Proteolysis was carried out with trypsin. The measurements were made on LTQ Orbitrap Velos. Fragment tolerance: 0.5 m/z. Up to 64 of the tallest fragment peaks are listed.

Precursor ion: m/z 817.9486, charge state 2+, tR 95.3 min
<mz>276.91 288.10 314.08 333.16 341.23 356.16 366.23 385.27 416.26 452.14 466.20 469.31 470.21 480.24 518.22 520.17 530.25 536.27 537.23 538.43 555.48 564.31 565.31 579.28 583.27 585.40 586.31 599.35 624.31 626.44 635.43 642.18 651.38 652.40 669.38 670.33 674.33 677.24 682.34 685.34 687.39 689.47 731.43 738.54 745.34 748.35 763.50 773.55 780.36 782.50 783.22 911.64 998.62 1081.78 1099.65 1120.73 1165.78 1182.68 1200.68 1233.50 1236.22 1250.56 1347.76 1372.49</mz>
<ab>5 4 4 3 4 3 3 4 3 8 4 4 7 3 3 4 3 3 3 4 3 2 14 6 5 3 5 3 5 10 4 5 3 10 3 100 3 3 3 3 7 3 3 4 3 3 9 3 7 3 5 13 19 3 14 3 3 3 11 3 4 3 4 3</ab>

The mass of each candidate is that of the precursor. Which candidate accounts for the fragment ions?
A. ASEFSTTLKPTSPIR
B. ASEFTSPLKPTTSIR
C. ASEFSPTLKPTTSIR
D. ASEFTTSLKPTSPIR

D: ASEFTTSLKPTSPIR. Matched b and y fragment ions: 10 for A, 9 for B, 7 for C and 13 for D.

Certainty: 99%
Annotation:
* 288.10 = b3
* 385.27 = y3
* 518.22 = b5-H2O
* 536.27 = b5
* 652.40 = y6-H2O
* 670.33 = y6
* 782.50 = y14^2+
* 911.64 = y8
* 998.62 = y9
* 1099.65 = y10
* 1182.68 = y11-H2O
* 1200.68 = y11
* 1233.50 = b12-NH3
* 1250.56 = b12